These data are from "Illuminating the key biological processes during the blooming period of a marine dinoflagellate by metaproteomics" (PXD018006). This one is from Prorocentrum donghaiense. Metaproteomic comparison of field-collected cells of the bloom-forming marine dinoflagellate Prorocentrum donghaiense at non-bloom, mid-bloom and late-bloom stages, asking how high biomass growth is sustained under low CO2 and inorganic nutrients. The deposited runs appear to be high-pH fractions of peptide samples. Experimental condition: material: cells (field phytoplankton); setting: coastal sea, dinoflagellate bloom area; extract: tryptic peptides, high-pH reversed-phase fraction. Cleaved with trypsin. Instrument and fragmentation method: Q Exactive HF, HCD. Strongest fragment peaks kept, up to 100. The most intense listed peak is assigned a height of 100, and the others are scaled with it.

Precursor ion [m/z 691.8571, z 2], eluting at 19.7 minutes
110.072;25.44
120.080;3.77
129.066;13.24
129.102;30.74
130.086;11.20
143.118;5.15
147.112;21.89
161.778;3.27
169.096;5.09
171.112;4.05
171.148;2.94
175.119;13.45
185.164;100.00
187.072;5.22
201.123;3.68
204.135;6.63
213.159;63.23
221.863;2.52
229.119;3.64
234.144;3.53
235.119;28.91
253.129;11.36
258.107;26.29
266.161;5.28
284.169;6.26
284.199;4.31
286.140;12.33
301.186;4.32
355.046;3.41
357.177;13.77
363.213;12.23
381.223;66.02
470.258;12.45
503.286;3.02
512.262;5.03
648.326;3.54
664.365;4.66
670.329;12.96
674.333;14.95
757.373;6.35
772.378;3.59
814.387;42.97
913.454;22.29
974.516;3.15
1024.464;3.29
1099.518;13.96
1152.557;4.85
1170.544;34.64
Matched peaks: 147.112 [y1 +K]; 284.169 [y2 +H]; 381.223 [y3 +P]; 512.262 [y4 +M]; 670.329 [y6 +SA]; 757.373 [y7 +S]; 814.387 [y8 +G]; 913.454 [y9 +V]; 1099.518 [y11 +GE]; 1170.544 [y12 +A]; 213.159 [b2 +IV]; 284.199 [b3 +A]; 470.258 [b5 +GE]; 129.102 [y1-H2O]; 130.086 [y1-NH3]; 266.161 [y2-H2O]; 363.213 [y3-H2O]; 1152.557 [y12-H2O]; 185.164 [a2]; 129.066 [int. AG]; 143.118 [int. VA-CO]; 171.112 [int. VA]; 187.072 [int. GE]; 201.123 [int. EV-CO]; 229.119 [int. EV]; 235.119 [int. PH]; 258.107 [int. AGE]; 286.140 [int. GEV]; 357.177 [int. VAGE]; 110.072 [immonium H]
Call: IVAGEVGSSAMPHK [0.99]
Elemental formula: C59H99N17O19S
Precursor error: -2.0 ppm
Intensity explained: 87%
Residues whose order the peaks leave open: I1-V2, G4-E5, S9-A10